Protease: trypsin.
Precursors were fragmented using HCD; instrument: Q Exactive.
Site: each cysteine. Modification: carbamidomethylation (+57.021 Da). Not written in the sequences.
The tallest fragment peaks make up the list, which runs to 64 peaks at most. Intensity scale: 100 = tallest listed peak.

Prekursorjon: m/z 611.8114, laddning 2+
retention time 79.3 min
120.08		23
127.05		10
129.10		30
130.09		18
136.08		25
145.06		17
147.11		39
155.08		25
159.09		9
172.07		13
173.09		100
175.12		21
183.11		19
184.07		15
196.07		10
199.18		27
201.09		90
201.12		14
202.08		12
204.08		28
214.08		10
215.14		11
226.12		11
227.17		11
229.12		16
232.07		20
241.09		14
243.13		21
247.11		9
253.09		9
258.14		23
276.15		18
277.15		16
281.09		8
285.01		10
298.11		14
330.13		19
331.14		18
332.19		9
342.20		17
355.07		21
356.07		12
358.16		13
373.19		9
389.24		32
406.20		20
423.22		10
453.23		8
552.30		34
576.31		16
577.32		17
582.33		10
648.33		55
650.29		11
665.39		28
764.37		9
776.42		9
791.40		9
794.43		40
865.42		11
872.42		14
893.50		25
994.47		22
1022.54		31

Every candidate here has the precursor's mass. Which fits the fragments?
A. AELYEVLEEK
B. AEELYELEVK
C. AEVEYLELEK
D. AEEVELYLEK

Which one? D, AEEVELYLEK. Compare the matched b and y ions: 4 for A, 5 for B, 6 for C and 10 for D.

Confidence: near certain
Annotation: 129.10 is y1-18 | 130.09 is y1-17 | 136.08 is immonium Y | 147.11 is y1 | 173.09 is a2 | 201.09 is b2 | 201.12 is int EV-28 | 215.14 is int EL-28 | 229.12 is int EV | 243.13 is int EL | 258.14 is y2-18 | 276.15 is y2 | 277.15 is int LY | 330.13 is b3 | 342.20 is int VEL | 358.16 is int EEV | 389.24 is y3 | 406.20 is int ELY | 552.30 is y4 | 665.39 is y5 | 776.42 is y6-18 | 794.43 is y6 | 893.50 is y7 | 1022.54 is y8